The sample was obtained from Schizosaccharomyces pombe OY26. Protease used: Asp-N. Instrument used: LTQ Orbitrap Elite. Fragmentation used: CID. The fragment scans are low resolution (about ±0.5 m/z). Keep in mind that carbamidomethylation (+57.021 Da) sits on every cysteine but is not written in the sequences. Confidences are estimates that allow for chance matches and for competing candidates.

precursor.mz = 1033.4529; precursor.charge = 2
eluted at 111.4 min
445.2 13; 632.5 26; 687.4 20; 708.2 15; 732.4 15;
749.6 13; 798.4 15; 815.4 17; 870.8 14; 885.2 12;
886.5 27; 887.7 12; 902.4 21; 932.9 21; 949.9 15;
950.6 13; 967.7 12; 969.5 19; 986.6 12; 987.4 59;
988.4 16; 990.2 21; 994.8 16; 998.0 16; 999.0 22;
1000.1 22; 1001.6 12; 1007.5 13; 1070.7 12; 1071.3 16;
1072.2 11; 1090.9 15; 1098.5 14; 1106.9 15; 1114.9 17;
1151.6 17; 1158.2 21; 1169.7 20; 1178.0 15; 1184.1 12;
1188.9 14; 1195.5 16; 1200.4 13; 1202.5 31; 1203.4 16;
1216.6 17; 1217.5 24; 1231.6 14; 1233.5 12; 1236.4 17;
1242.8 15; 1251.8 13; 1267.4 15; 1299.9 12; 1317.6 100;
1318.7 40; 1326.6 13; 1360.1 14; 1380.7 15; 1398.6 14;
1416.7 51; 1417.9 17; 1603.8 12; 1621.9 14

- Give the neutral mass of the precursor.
  The m/z less the proton mass (1.00728), all multiplied by 2, is 2064.891 Da.

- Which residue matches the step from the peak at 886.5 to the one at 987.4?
  gap=100.9; residue=threonine (T); residue mass=101.0

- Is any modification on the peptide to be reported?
  No modification to report.

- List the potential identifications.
  DFNSWVDSQTAQELASHM - secure, 99%

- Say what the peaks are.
  445.2 (y4+), 687.4 (y6+), 798.4 (y7-NH3+), 815.4 (y7+), 886.5 (y8+), 887.7 (y8+ isotope), 902.4 (y16++), 969.5 (y9-H2O+), 987.4 (y9+), 988.4 (y9+ isotope), 1098.5 (y10-NH3+), 1202.5 (y11+), 1203.4 (y11+ isotope), 1233.5 (b11-H2O+), 1317.6 (y12+), 1318.7 (y12+ isotope), 1398.6 (y13-H2O+), 1416.7 (y13+), 1603.8 (b14-H2O+), 1621.9 (b14+)